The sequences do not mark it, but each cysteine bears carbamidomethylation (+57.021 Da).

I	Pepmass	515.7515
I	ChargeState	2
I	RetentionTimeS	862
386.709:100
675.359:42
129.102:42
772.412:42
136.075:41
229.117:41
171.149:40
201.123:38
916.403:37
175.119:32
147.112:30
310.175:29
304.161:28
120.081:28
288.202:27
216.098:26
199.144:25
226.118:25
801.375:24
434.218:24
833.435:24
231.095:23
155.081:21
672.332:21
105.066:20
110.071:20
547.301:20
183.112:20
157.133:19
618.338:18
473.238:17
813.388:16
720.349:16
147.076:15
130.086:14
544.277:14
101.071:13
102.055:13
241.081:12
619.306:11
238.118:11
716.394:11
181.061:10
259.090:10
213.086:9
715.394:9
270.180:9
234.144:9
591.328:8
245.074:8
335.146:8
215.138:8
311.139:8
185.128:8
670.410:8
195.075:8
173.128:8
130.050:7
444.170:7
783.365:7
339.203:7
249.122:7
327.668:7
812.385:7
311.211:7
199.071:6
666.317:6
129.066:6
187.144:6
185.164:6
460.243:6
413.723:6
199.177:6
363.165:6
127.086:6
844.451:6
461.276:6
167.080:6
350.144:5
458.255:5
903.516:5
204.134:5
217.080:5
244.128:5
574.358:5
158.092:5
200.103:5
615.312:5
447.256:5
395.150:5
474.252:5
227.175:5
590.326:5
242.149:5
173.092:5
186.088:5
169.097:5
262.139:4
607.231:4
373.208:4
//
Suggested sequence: EEPGAIVCR (0.99)
Theoretical neutral mass: 1029.4913 Da
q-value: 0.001
Annotated peaks:
| m/z | ion |
|---|---|
| 102.055 | a1 |
| 158.092 | y1-17 |
| 175.119 | y1 |
| 226.118 | internal PGA |
| 231.095 | a2 |
| 241.081 | b2-18 |
| 242.149 | internal GAI |
| 259.090 | b2 |
| 335.146 | y2 |
| 339.203 | internal PGAI |
| 386.709 | y7^2+ |
| 434.218 | y3 |
| 547.301 | y4 |
| 618.338 | y5 |
| 675.359 | y6 |
| 772.412 | y7 |

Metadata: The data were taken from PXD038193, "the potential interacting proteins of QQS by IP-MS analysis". Sample from Arabidopsis thaliana. Experimental condition: material: anthers; time: flower stage 12-15; genotype: QQS overexpression (35S:QQS-Flag); extract: anti-FLAG immunoprecipitation. Cleaved with trypsin. These are HCD spectra acquired on LTQ.